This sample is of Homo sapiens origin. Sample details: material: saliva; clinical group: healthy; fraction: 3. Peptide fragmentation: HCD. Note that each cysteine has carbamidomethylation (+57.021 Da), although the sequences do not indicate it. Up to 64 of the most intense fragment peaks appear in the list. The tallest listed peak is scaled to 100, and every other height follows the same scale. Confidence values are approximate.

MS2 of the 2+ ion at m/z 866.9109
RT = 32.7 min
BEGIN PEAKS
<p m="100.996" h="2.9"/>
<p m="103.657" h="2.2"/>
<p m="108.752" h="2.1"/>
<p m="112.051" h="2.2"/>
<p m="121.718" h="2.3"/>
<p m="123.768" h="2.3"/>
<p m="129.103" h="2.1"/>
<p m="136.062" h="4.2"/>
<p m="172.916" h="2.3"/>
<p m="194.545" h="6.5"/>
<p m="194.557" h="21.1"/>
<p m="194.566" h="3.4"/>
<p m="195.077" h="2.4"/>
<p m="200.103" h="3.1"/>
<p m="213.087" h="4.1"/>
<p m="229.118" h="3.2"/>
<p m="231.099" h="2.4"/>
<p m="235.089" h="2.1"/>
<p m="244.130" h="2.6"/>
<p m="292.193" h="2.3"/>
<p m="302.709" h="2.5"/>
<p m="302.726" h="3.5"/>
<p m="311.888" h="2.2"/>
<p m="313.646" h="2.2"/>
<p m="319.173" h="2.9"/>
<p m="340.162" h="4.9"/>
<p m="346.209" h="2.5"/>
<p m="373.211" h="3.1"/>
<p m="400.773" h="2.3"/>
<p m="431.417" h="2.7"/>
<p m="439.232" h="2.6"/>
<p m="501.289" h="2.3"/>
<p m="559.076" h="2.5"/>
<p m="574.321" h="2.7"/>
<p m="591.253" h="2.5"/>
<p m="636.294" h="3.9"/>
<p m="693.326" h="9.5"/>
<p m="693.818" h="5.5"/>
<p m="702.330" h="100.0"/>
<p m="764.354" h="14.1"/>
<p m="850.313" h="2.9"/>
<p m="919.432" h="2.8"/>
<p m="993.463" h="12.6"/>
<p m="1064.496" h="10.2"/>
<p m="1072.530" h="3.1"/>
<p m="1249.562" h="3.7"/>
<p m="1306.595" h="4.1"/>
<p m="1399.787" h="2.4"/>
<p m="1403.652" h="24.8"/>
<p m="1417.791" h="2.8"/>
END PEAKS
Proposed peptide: ETVPGGQAQTGASTESGR (secure)
PTMs: none
Chemical formula: C68H113N23O30
Error: +2.8 ppm
Matched intensity: 64%
Source protein: Cornulin (CRNN, Q9UBG3)
Assigned peaks: y(15)++ (702.330), y(15) (1403.652), y(8) (764.354), y(10) (993.463), y(11) (1064.496), y(15)-H2O++ (693.326), y(15)-NH3++ (693.818), internal-PGGQ (340.162), y(14) (1306.595), b(2)-H2O (213.087), y(6) (636.294), y(13) (1249.562), internal-QA (200.103), y(3) (319.173), b(2) (231.099)